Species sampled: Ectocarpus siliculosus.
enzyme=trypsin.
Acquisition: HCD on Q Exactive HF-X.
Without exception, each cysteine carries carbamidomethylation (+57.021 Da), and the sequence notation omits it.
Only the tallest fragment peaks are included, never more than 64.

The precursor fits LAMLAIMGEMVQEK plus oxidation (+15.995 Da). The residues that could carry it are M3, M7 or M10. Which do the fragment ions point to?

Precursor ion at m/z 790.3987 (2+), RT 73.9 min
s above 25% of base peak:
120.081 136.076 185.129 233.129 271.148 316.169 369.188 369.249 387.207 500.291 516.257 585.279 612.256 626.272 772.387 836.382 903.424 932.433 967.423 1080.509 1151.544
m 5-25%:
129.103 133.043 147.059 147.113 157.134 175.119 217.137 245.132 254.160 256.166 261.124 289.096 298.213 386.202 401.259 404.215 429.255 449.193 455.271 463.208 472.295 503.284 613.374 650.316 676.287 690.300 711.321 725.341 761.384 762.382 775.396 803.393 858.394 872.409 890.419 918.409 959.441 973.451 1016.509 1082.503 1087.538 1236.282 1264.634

It is on M10, making the peptide LAMLAIMGEM[Oxidation]VQEK. Ion evidence (y5 at 650.316 and y7 at 836.382) fits M10, not M7. The fragment evidence, b3 at 316.169, y7 at 836.382 and y8 at 967.423, agrees with M10 but not with M3.

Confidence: confident
Explained peaks:
y1: 147.11
y3: 404.22
y4: 503.28
y5: 650.32
y7: 836.38
y8: 967.42
y9: 1080.51
y10: 1151.54
y11: 1264.63
b2: 185.13
b3: 316.17
b4: 429.26
b5: 500.29
b6: 613.37
y1-H2O: 129.10
y3-H2O: 386.20
y7-CH4SO: 772.39
y8-CH4SO: 903.42
y9-CH4SO: 1016.51
y13-NH3++: 725.34
a2: 157.13
a4: 401.26
a5: 472.30
LAI internal: 298.21
AMLA internal: 387.21